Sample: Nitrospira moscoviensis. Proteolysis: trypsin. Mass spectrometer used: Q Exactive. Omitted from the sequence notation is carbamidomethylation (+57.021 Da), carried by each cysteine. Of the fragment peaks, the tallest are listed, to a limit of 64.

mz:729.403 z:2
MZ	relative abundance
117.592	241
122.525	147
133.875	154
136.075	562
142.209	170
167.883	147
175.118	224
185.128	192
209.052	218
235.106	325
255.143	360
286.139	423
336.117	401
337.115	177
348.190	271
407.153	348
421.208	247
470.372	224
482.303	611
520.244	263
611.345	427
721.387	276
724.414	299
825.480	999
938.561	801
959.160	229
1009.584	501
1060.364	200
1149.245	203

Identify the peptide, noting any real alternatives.
LGDYAITLEPLPR
Assignment confidence: 99%

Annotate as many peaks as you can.
136.075 immonium Y; 175.118 y1+; 185.128 int AI; 235.106 int YA; 255.143 y2-NH3+; 286.139 b3+; 336.117 int GDY; 348.190 int YAI; 407.153 int GDYA; 482.303 y4+; 520.244 b5+; 611.345 y5+; 825.480 y7+; 938.561 y8+

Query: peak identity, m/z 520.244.
m/z 520.244 corresponds to b5+, i.e. the first 5 residues (LGDYA), charge 1+.